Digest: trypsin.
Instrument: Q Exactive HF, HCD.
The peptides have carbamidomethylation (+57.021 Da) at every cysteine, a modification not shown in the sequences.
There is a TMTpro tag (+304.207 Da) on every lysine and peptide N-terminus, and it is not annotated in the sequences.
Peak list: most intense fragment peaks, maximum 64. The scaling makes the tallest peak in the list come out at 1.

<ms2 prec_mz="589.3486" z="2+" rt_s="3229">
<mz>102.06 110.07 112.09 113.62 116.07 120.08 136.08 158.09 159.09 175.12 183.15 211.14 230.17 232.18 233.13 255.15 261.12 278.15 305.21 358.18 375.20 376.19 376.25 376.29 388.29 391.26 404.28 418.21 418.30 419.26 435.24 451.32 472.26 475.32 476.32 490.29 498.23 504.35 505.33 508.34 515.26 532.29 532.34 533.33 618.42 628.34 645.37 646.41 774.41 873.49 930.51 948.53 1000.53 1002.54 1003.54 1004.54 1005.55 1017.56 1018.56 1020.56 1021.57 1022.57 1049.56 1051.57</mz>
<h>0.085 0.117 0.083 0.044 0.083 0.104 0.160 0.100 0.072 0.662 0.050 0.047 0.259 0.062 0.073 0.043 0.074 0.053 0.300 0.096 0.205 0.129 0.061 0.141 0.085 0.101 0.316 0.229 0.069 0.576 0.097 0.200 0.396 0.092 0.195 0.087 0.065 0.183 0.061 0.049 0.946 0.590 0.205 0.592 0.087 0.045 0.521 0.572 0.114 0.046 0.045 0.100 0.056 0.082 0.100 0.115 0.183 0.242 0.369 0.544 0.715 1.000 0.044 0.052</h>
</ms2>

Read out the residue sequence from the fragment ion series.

Given a precursor m/z of 589.3486 and a charge of 2+, the neutral mass equals 1176.683 Da.

y series, C-terminal residue first, counted from water plus a proton (19.018):
y1 175.12: +156.10 = R
y3 435.24: +260.12 = tentatively L/I + M(+15.99), or P + Y, order unknown
y4 532.29: +97.05 = P
y5 645.37: +113.08 = L/I
y6 774.41: +129.04 = E
Subtract the last y ion from the whole peptide (MH+): 403.28 = V with the terminal +304.21

From the N-terminus, the b series, with one proton (1.007) as its origin:
b1 404.28: +403.27 = V with the terminal +304.21
b2 533.33: +129.05 = E
b3 646.41: +113.08 = L/I

What the steps support is VELP<gap 260.12>R; they leave the rest open. Any L could be I.

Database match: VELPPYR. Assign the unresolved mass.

The gap of 260.12 is PY, calculated 260.116.
Calculated mass 1176.683 Da; observed 1176.683 Da.

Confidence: firm
Matched peaks: 102.06 [Imm-E], 112.09 [Imm-R-NH3], 136.08 [Imm-Y], 158.09 [y1-NH3], 175.12 [y1], 305.21 [tag ion], 358.18 [internal-PPY], 376.29 [a1], 404.28 [b1], 418.21 [y3-NH3], 435.24 [y3], 505.33 [a2], 515.26 [y4-NH3], 532.29 [y4], 533.33 [b2], 618.42 [a3], 628.34 [y5-NH3], 645.37 [y5], 646.41 [b3], 774.41 [y6]